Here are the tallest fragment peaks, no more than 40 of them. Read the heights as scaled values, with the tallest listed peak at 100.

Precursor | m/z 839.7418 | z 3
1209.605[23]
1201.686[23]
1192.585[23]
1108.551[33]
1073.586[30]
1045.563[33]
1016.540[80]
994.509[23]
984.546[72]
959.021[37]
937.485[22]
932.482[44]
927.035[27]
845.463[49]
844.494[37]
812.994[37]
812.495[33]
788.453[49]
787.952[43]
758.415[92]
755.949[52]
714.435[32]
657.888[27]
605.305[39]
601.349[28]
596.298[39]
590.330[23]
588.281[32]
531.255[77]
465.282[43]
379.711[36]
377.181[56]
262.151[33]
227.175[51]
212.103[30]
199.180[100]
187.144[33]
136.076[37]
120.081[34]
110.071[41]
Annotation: 377.181 [y4] | 531.255 [y6] | 588.281 [y7] | 120.081 [immonium F] | 136.076 [immonium Y]
ID: ELEQVC[+57.0215]NPIISGLYQGAGGPGPGGF 0.60

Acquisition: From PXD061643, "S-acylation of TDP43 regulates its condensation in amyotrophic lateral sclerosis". Organism(s): Homo sapiens. Sample details: strain: SH-SY5Y; material: cells; genotype: TurboID-TDP43 wild type; extract: streptavidin pull-down. Digestion of the proteins employed trypsin. Instrument and fragmentation method: Q Exactive, HCD.